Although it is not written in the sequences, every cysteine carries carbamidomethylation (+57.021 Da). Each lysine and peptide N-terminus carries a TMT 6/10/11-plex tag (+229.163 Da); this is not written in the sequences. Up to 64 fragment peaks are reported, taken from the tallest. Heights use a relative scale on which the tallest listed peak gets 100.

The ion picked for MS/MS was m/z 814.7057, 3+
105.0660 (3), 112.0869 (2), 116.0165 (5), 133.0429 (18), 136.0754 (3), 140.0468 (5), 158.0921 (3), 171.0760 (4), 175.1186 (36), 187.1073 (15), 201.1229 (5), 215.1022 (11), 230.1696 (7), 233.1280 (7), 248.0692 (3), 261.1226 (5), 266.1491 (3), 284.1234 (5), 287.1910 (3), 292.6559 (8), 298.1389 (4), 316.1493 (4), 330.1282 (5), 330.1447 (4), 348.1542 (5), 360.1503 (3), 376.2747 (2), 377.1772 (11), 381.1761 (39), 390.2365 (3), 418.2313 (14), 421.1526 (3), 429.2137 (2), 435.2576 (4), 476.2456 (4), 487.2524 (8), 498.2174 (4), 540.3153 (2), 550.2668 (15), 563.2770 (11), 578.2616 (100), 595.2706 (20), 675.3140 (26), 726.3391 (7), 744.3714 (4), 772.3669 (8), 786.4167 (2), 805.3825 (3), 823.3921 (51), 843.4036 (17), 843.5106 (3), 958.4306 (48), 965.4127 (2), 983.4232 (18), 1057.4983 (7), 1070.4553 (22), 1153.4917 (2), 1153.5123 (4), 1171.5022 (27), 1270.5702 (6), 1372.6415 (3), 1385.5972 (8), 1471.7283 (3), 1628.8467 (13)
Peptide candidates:
  GMCPPADVDVTSCPYSVSDR | 99%
PTMs: only the fixed ones; Molecular formula: C98[13C]4H161N26[15N]O36S3; Calculated mass: 2441.0864 Da; Backbone bonds with an ion: 18 of 19; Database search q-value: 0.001; Measured neutral mass: 2441.095 Da
Peak annotations: 175.1186 y(1) | 377.1772 y(3) | 476.2456 y(4) | 563.2770 y(5) | 726.3391 y(6) | 823.3921 y(7) | 983.4232 y(8) | 1070.4553 y(9) | 1171.5022 y(10) | 1270.5702 y(11) | 1385.5972 y(12) | 287.1910 b(1) | 418.2313 b(2) | 578.2616 b(3) | 675.3140 b(4) | 772.3669 b(5) | 843.4036 b(6) | 958.4306 b(7) | 1057.4983 b(8) | 1372.6415 b(11) | 158.0921 y(1)-NH3 | 360.1503 y(3)-NH3 | 805.3825 y(7)-H2O | 965.4127 y(8)-H2O | 1153.4917 y(10)-H2O | 390.2365 a(2) | 550.2668 a(3) | 744.3714 a(5) | 187.1073 internal-SV | 201.1229 internal-VT | 215.1022 internal-DV | 233.1280 internal-PY-CO | 248.0692 internal-SC | 261.1226 internal-PY | 266.1491 internal-PPA | 284.1234 internal-PAD | 298.1389 internal-DVT-H2O | 316.1493 internal-DVT | 330.1282 internal-DVD | 330.1447 internal-PYS-H2O | 348.1542 internal-PYS | 381.1761 internal-PPAD | 421.1526 internal-CPY | 498.2174 internal-PADVD | 595.2706 internal-PPADVD | 112.0869 R-NH3 immonium | 133.0429 C(cam) immonium | 136.0754 Y immonium | 230.1696 cleaved tag

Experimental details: The material is from Nematostella vectensis. Conditions of this sample: material: decellularized mesoglea (extracellular matrix). Proteolytic enzyme: trypsin. Data were collected on Q Exactive.